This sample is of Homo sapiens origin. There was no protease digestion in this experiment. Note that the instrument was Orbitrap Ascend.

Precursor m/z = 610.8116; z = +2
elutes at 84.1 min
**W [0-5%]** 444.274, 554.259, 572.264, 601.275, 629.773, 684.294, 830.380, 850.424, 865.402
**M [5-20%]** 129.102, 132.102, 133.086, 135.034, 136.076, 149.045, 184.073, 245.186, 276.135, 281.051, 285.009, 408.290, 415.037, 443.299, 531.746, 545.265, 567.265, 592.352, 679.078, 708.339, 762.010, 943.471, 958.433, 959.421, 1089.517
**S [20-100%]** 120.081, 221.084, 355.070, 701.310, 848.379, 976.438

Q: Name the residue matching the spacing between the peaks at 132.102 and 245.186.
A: The gap comes to 113.084. The residue that fits is leucine or isoleucine (L/I), residue mass 113.084.

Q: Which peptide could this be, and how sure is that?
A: KQADEEFQIL
Conf.: 99%

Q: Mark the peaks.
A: b(8) (976.438) | b(6) (701.310) | imm(F) (120.081) | b(7) (848.379) | y(2) (245.186) | b(9) (1089.517) | int FQ (276.135) | y(1) (132.102) | b(8)-H2O (958.433) | b(9)²⁺ (545.265) | b(5) (572.264) | b(5)-H2O (554.259)

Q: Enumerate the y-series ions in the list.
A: y1 and y2.

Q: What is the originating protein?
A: Dolichyl-diphosphooligosaccharide--protein glycosyltransferase subunit MAGT1 (MAGT1, Q9H0U3), residues 91 to 100.